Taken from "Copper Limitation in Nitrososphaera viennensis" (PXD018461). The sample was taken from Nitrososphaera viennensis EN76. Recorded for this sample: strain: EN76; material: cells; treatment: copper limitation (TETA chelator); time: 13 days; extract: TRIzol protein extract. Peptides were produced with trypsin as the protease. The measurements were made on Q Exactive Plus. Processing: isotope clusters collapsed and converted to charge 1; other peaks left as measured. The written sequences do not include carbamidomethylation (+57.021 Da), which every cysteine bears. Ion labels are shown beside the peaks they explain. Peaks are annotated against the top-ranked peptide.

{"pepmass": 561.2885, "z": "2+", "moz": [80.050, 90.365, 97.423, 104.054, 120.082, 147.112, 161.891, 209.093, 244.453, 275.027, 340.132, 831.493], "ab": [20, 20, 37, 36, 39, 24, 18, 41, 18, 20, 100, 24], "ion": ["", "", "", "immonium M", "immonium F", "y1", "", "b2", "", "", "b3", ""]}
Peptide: (pyro)-QPMFEVFIK
How sure: 90%
Modifications: cyclisation to pyroglutamate on the N-terminus
Precursor error: -0.2 ppm
Intensity explained: 60%
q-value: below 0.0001
From protein: Uncharacterized protein (NVIE_005330, A0A060HDC1)
Protein positions: 191-199
Taxon: Nitrososphaera viennensis
Residues whose order the peaks leave open: Q1-P2, F4-I8